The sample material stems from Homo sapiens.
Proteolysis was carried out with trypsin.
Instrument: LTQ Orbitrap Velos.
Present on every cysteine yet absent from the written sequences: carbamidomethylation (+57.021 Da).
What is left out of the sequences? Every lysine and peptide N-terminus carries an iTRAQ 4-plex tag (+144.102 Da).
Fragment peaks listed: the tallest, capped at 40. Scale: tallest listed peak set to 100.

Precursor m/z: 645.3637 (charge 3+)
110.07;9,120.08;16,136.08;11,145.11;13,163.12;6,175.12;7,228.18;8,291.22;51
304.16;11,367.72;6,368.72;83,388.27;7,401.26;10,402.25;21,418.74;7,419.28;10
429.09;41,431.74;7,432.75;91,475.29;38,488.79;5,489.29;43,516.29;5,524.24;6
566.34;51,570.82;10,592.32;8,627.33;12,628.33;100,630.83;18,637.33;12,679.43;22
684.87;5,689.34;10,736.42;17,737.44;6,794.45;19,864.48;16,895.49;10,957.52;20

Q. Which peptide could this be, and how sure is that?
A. GFKDQIYDIFQK (prob. 0.99)

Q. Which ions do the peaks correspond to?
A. 628.33 (b8^2), 432.75 (b5^2), 368.72 (b4^2), 291.22 (y1), 566.34 (y3), 489.29 (b6^2), 679.43 (y4), 402.25 (y2-17), 957.52 (y6), 794.45 (y5), 736.42 (b4), 864.48 (b5), 120.08 (F immonium), 136.08 (Y immonium), 419.28 (y2), 401.26 (y2-18), 570.82 (b7^2), 684.87 (b9^2), 516.29 (int KDQ)

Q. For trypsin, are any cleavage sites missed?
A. Yes: after K3 (1 in all).

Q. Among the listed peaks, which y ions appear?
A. y1, y2, y3, y4, y5 and y6.

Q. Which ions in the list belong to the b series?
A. b4, b5, b6, b7, b8 and b9.